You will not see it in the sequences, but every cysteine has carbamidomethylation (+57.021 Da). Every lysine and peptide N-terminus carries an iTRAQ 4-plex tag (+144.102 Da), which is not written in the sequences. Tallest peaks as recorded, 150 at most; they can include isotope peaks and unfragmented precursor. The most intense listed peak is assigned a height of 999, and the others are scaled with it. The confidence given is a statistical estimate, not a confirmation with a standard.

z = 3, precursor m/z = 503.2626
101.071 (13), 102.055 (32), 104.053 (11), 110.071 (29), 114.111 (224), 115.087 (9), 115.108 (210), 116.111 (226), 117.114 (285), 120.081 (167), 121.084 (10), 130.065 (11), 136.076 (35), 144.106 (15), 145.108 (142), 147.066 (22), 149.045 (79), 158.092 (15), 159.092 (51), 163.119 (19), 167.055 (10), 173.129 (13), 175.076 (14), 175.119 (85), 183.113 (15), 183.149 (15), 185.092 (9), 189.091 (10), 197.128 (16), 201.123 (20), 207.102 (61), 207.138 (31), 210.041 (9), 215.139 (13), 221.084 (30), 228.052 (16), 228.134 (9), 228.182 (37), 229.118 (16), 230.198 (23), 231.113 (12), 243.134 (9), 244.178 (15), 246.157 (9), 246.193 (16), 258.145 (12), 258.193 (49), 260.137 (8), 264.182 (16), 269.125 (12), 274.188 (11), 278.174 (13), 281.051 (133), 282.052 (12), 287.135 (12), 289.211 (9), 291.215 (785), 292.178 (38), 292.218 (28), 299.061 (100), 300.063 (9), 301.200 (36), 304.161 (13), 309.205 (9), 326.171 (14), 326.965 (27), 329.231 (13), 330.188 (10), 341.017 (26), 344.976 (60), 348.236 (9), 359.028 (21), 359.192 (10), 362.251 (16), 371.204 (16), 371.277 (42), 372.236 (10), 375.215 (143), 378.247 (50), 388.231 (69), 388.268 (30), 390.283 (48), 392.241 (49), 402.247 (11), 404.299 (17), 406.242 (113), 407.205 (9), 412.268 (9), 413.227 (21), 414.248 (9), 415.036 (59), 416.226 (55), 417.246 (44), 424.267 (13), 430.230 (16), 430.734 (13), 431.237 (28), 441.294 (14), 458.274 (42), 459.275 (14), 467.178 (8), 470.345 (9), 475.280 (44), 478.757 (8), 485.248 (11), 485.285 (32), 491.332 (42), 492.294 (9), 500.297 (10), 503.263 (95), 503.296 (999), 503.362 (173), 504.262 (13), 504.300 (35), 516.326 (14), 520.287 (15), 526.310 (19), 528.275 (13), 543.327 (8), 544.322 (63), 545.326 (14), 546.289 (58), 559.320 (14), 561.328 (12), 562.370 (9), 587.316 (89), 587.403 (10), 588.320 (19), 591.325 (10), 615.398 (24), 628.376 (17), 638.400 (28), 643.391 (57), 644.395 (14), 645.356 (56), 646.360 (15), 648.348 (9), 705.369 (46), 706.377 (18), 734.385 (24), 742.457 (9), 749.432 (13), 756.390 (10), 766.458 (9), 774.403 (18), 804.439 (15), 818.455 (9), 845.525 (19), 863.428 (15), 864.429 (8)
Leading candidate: IAEEFEVELER (prob. 0.99)
Intensity explained: 30% | Backbone bonds with an ion: 10 of 10 | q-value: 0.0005 | Stretches of unproven order: none
Peak identities:
175.119: y1+
304.161: y2+
417.246: y3+
546.289: y4+
645.356: y5+
774.403: y6+
258.193: b1+
329.231: b2+
458.274: b3+
587.316: b4+
734.385: b5+
863.428: b6+
158.092: y1-NH3+
287.135: y2-NH3+
528.275: y4-H2O+
756.390: y6-H2O+
230.198: a1+
559.320: a4+
503.263: parent+++
102.055: imm. E
120.081: imm. F
145.108: cleaved tag
114.111: tag reporter
115.108: tag reporter
116.111: tag reporter
117.114: tag reporter
121.084: imm. F M+1
459.275: b3+ M+1
588.320: b4+ M+1
646.360: y5+ M+1
864.429: b6+ M+1

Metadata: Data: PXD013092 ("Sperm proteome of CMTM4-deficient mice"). Origin (species): Mus musculus. Sample details: material: sperm; itraq mix: Cmtm4 knockout and wild type. Proteolytic enzyme: trypsin. The measurements were made on Q Exactive.